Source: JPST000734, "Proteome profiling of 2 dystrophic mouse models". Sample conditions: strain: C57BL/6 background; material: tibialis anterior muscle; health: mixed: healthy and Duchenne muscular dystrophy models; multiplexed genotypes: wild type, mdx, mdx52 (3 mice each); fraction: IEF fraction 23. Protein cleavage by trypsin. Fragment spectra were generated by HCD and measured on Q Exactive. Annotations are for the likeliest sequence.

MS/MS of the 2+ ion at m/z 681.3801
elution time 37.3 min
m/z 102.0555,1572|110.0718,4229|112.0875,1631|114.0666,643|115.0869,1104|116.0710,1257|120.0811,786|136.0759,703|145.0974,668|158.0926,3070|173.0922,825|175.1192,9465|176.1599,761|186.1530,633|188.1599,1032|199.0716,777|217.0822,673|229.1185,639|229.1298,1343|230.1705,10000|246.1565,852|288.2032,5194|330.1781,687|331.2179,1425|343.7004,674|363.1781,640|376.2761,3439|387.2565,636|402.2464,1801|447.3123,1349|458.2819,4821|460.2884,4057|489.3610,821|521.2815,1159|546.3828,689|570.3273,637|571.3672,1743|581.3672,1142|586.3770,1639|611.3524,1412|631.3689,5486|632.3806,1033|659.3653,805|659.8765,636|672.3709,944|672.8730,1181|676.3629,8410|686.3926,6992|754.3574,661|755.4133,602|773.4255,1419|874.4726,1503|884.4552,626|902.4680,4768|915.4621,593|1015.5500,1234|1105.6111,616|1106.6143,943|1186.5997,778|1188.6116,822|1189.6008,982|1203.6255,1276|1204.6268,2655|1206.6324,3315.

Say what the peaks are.
y(1)+ 175.12, y(2)+ 246.16, y(4)+ 460.29, y(6)+ 676.36, b(1)+ 458.28, b(2)+ 571.37, b(3)+ 686.39, b(4)+ 773.43, b(5)+ 902.47, b(6)+ 1015.55, y(1)-NH3+ 158.09, y(2)-NH3+ 229.13, y(3)-NH3+ 330.18, b(4)-H2O+ 755.41, b(5)-H2O+ 884.46, a(5)+ 874.47, p-H2O++ 672.37, internal-TA-CO 145.10, internal-TA 173.09, internal-SE-H2O 199.07, internal-SE 217.08, internal-LD 229.12, Imm-E 102.06, Imm-R-NH3 112.09, intact tag 230.17, p-H2O++ 13C 672.87

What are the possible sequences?
* [TMT6plex]-K[Succinyl]LDSELTAR, 90%

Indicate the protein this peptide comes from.
Protein diaphanous homolog 1 (Diaph1, O08808), residues 478 to 486.

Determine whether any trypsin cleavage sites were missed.
None were missed.

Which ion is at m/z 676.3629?
The m/z 676.3629 peak is y(6)+, meaning the last 6 residues (SELTAR), charge 1+.